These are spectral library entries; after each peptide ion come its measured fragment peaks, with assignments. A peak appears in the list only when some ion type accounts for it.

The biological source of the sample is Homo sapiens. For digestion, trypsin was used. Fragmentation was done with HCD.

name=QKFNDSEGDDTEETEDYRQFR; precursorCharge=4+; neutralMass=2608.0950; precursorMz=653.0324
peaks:
x=187.071, abundance=0.12, label=EG internal
x=199.071, abundance=0.06, label=SE-H2O internal
x=217.082, abundance=0.07, label=SE internal
x=239.150, abundance=0.07, label=b2-H2O+
x=240.134, abundance=0.11, label=b2-NH3+
x=274.102, abundance=0.11, label=SEG internal
x=385.209, abundance=0.39, label=y5++
x=442.723, abundance=0.06, label=y6++
x=557.767, abundance=0.29, label=y8++
x=613.285, abundance=0.10, label=y9-H2O++
x=615.290, abundance=0.06, label=b5-H2O+
x=616.274, abundance=0.13, label=b5-NH3+
x=622.288, abundance=0.53, label=y9++
x=677.805, abundance=0.10, label=y10-H2O++
x=686.810, abundance=0.64, label=y10++
x=702.320, abundance=0.07, label=b6-H2O+
x=703.301, abundance=0.08, label=b6-NH3+
x=737.334, abundance=0.63, label=y11++
x=769.412, abundance=0.11, label=y5+
x=785.844, abundance=0.10, label=y12-H2O++
x=794.848, abundance=0.52, label=y12++
x=832.351, abundance=0.07, label=b7-NH3+
x=852.362, abundance=0.27, label=y13++
x=871.867, abundance=0.19, label=y14-H2O++
x=880.873, abundance=1.00, label=y14++
x=936.387, abundance=0.13, label=y15-H2O++
x=945.394, abundance=0.20, label=y15++
x=988.909, abundance=0.06, label=y16++
$$$$
Chance of being right: 0.99

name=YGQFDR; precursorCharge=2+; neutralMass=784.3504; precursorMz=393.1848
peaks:
x=112.088, abundance=0.01, label=immonium R-NH3
x=120.082, abundance=0.03, label=immonium F
x=136.077, abundance=1.00, label=immonium Y
x=157.109, abundance=0.01, label=y1-H2O+
x=158.093, abundance=0.04, label=y1-NH3+
x=175.120, abundance=0.39, label=y1+
x=186.088, abundance=0.05, label=GQ internal
x=193.098, abundance=0.07, label=a2+
x=221.093, abundance=0.09, label=b2+
x=263.104, abundance=0.02, label=FD internal
x=273.121, abundance=0.04, label=y2-NH3+
x=274.137, abundance=0.07, label=y4-H2O++
x=290.147, abundance=0.07, label=y2+
x=333.158, abundance=0.01, label=GQF internal
x=349.153, abundance=0.01, label=b3+
x=420.190, abundance=0.06, label=y3-NH3+
x=437.217, abundance=0.22, label=y3+
x=547.266, abundance=0.05, label=y4-H2O+
x=548.251, abundance=0.10, label=y4-NH3+
x=565.276, abundance=0.18, label=y4+
x=605.271, abundance=0.09, label=y5-NH3+
x=622.298, abundance=0.68, label=y5+
$$$$
Chance of being right: 0.99